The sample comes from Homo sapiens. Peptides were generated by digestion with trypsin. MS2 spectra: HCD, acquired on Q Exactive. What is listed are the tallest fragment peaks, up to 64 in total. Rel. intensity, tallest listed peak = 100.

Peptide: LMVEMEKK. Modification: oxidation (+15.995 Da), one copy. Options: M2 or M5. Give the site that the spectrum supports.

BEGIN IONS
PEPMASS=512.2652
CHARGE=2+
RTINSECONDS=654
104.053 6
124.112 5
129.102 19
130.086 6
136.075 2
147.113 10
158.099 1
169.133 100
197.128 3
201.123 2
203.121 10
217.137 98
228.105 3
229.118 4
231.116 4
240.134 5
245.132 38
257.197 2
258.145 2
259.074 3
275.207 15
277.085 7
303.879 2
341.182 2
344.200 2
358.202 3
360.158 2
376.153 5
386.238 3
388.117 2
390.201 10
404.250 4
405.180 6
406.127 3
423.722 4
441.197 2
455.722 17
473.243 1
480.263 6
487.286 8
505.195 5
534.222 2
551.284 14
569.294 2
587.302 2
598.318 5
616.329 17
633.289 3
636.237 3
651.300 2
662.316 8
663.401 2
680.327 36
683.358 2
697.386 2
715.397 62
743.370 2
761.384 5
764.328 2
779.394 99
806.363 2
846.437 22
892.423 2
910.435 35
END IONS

The modification must be on M5, not on M2, to fit b2 at 245.132, y5 at 680.327 and y6 at 779.394. With the modification at M5, the peptide reads LMVEM[+15.9949]EKK.

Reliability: 0.99
Peaks accounted for: 147.113: y1 +K | 275.207: y2 +K | 404.250: y3 +E | 551.284: y4 +M[+15.9949] | 680.327: y5 +E | 779.394: y6 +V | 390.201: y6^2 | 910.435: y7 +M | 455.722: y7^2 | 245.132: b2 +LM | 344.200: b3 +V | 473.243: b4 +E | 129.102: y1-H2O | 130.086: y1-NH3 | 257.197: y2-H2O | 386.238: y3-H2O | 487.286: y4-CH4SO | 616.329: y5-CH4SO | 662.316: y5-H2O | 715.397: y6-CH4SO | 761.384: y6-H2O | 358.202: y6-CH4SO^2 | 846.437: y7-CH4SO | 892.423: y7-H2O | 423.722: y7-CH4SO^2 | 217.137: a2 | 480.263: precursor-CH4SO^2 | 201.123: internal-VE-CO | 203.121: internal-MV-CO | 229.118: internal-VE | 231.116: internal-MV | 240.134: internal-EK-H2O | 258.145: internal-EK | 259.074: internal-EM[+15.9949]-H2O | 277.085: internal-EM[+15.9949] | 360.158: internal-MVE | 376.153: internal-VEM[+15.9949] | 388.117: internal-EM[+15.9949]E-H2O | 405.180: internal-M[+15.9949]EK | 406.127: internal-EM[+15.9949]E | 505.195: internal-VEM[+15.9949]E | 534.222: internal-EM[+15.9949]EK | 104.053: imm M